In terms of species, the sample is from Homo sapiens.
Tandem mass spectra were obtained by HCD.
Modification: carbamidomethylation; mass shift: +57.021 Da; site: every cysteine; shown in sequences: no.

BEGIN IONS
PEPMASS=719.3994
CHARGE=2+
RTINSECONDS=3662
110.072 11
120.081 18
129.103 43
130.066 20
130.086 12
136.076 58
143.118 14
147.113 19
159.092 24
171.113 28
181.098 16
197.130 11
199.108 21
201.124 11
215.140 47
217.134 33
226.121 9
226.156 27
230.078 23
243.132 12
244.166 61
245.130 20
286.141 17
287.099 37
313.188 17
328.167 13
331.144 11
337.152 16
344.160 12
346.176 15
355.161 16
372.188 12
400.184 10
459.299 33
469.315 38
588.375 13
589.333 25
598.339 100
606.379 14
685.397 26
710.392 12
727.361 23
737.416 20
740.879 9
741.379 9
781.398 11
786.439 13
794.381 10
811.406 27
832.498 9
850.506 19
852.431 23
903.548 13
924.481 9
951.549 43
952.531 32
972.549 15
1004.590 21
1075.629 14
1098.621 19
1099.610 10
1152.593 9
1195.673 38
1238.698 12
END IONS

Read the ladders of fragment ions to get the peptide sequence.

With a charge of 2+, the precursor at m/z 719.3994 amounts to 1436.784 Da as a neutral molecule.

From a start of water plus a proton (19.018), the y ions read from the C-terminal end:
y1 147.113: +128.095 = K
y2 244.166: +97.053 = P
y4 469.315: +225.149 = a gap that fits K + P (order open)
y5 606.379: +137.064 = H
y6 737.416: +131.037 = M
y7 850.506: +113.090 = L/I
y8 951.549: +101.043 = T
y9 1098.621: +147.072 = F
y10 1195.673: +97.052 = P
From the last y ion to the whole peptide (MH+): 242.12 = a gap that fits E + L/I, or K + N, or N + Q (order open)

Partial sequence: <gap 242.12>PFTLMH<gap 225.149>PK. Any L could be I.

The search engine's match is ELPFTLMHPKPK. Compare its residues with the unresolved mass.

EL accounts for the 242.12 gap (calc. 242.127).
PK accounts for the 225.149 gap (calc. 225.148).
The whole peptide comes to 1436.785 Da, against 1436.784 measured.

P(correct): 0.90
Peak labels: 598.339: y10^2 | 244.166: y2 | 215.140: a2 | 129.103: y1-18 | 951.549: y8 | 1195.673: y10 | 469.315: y4 | 226.156: y2-18 | 589.333: y10-18^2 | 727.361: int(PFTLMH) | 737.416: y6 | 147.113: y1 | 1098.621: y9 | 850.506: y7 | 120.081: immonium F | 346.176: int(PFT) | 606.379: y5 | 328.167: int(PFT-18) | 710.392: precursor-18^2 | 243.132: b2 | 130.086: y1-17 | 110.072: immonium H